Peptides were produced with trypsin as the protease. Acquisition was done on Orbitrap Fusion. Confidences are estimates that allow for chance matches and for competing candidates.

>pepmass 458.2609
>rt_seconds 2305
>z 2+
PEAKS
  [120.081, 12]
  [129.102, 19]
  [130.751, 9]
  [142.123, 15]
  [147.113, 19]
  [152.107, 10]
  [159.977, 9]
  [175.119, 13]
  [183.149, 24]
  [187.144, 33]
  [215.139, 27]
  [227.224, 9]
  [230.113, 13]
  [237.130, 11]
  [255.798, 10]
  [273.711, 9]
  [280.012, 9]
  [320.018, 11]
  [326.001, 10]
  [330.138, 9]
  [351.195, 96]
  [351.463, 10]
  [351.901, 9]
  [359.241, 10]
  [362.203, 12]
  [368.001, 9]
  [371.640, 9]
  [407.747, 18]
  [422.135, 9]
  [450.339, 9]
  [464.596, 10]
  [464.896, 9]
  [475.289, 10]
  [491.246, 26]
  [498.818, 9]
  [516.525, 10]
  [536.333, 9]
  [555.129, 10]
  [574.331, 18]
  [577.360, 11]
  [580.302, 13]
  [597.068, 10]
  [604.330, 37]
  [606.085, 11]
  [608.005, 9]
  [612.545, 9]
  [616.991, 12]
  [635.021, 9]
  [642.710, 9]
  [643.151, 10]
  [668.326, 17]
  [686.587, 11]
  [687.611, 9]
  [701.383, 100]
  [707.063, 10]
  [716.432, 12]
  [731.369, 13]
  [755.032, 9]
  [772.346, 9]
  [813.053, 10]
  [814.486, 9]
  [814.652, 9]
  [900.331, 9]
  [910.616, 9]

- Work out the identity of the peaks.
  y1-H2O	129.102
y1	147.113
a2	187.144
b2	215.139
y7(2+)	351.195
y4	362.203
y5	491.246
y6	604.330
y7	701.383

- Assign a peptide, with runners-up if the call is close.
  LTPLETGGK (near certain)

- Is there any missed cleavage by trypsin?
  Missed sites: 0.

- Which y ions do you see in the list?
  y1, y4, y5, y6 and y7.

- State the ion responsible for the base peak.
  The ion at m/z 701.383 is y7, corresponding to the last 7 residues (PLETGGK), charge 1+.